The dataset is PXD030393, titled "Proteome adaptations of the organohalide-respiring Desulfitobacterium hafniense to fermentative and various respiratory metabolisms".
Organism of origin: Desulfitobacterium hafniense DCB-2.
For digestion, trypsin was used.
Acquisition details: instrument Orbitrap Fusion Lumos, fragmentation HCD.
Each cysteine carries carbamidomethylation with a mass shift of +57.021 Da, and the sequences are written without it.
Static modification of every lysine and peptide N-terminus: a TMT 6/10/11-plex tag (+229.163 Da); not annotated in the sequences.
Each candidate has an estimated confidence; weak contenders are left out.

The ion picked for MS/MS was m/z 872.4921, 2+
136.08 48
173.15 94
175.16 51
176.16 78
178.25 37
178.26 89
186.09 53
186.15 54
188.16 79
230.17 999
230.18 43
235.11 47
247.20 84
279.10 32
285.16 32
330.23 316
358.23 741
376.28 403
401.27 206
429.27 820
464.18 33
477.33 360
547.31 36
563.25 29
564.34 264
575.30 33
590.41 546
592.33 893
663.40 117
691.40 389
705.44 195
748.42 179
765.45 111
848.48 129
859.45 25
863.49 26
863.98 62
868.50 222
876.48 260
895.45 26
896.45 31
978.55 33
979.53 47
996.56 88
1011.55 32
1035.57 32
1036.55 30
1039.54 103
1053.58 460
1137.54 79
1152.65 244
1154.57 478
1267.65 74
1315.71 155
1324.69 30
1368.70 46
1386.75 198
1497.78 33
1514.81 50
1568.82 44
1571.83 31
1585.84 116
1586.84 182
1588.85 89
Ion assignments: y1 +K (376.28) | y2 +T (477.33) | y3 +L (590.41) | y4 +D (705.44) | y5 +Y (868.50) | y6 +Q (996.56) | y7 +G (1053.58) | y8 +V (1152.65) | y9 +Y (1315.71) | y10 +A (1386.75) | b1 +Q (358.23) | b2 +A (429.27) | b3 +Y (592.33) | b4 +V (691.40) | b5 +G (748.42) | b6 +Q (876.48) | b7 +Y (1039.54) | b8 +D (1154.57) | b9 +L (1267.65) | b10 +T (1368.70) | y6-H2O (978.55) | y6-NH3 (979.53) | y7-H2O (1035.57) | y7-NH3 (1036.55) | b3-NH3 (575.30) | b6-NH3 (859.45) | b8-NH3 (1137.54) | a1 (330.23) | a2 (401.27) | a3 (564.34) | a4 (663.40) | a6 (848.48) | a7 (1011.55) | p-H2O^2 (863.49) | p-NH3^2 (863.98) | GQ internal (186.09) | AY internal (235.11) | YD internal (279.10) | VGQ internal (285.16) | GQYD internal (464.18) | immonium Y (136.08) | intact tag (230.17)
Proposed sequence: QAYVGQYDLTK
Probability correct: 99%
Modifications: only the fixed ones; Backbone bonds with an ion: 10 of 10; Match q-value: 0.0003; Neutral mass: 1742.970 Da; Cleavage: one end was not made by the enzyme; Order not fixed by the main ion series: none